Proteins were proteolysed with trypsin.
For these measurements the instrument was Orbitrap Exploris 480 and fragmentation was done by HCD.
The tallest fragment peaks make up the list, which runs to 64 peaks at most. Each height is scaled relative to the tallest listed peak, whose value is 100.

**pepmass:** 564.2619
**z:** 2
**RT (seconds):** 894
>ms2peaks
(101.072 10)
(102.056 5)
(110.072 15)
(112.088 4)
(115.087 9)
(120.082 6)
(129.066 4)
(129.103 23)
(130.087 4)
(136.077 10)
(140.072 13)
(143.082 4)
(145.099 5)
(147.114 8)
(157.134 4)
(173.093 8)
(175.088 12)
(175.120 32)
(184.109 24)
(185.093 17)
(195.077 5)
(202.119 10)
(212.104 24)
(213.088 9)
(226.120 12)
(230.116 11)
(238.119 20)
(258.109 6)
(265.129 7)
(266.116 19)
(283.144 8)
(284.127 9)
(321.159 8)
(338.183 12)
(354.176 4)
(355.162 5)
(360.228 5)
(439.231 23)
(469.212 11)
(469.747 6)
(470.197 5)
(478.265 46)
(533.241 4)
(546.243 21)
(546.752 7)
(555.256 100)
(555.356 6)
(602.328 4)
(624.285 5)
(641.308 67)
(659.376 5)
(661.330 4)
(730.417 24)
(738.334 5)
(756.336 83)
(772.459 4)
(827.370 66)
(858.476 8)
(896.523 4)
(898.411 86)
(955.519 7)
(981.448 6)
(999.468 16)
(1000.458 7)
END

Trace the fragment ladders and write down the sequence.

Charge 2+ and m/z 564.2619 put the neutral mass of the precursor at 1126.509 Da.

y ions: C-terminus first, starting mass water plus a proton (19.018):
y1 175.120: +156.102 = R
y2 338.183: +163.063 = Y
y3 439.231: +101.048 = T
y ion 641.308: +202.077 = a gap that could be A + M, or C + V, or D + S, or T + T
y ion 756.336: +115.028 = D
y ion 827.370: +71.034 = A
y ion 898.411: +71.041 = A
y ion 999.468: +101.057 = T
From: last y ion; to: whole peptide (MH+); difference: 128.05 = Q

These steps get as far as QTAAD{202.077}TYR, leaving the gaps open.

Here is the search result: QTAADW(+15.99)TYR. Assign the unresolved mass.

- W(+15.99): calculated 202.074, observed 202.077
Peptide mass: 1126.504 Da (calculated).

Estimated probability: 0.90
Fragment ions: [(101.072, "a1"), (112.088, "immonium R-NH3"), (115.087, "AA-CO internal"), (136.077, "immonium Y"), (143.082, "AA internal"), (145.099, "TA-CO internal"), (173.093, "TA internal"), (175.120, "y1"), (202.119, "a2"), (212.104, "b2-H2O"), (213.088, "b2-NH3"), (230.116, "b2"), (258.109, "AAD internal"), (283.144, "b3-H2O"), (284.127, "b3-NH3"), (321.159, "y4++"), (338.183, "y2"), (354.176, "b4-H2O"), (355.162, "b4-NH3"), (439.231, "y3"), (469.212, "b5-H2O"), (470.197, "b5-NH3"), (555.256, "p-H2O++"), (624.285, "y4-NH3"), (641.308, "y4"), (738.334, "y5-H2O"), (756.336, "y5"), (827.370, "y6"), (898.411, "y7"), (981.448, "y8-H2O"), (999.468, "y8")]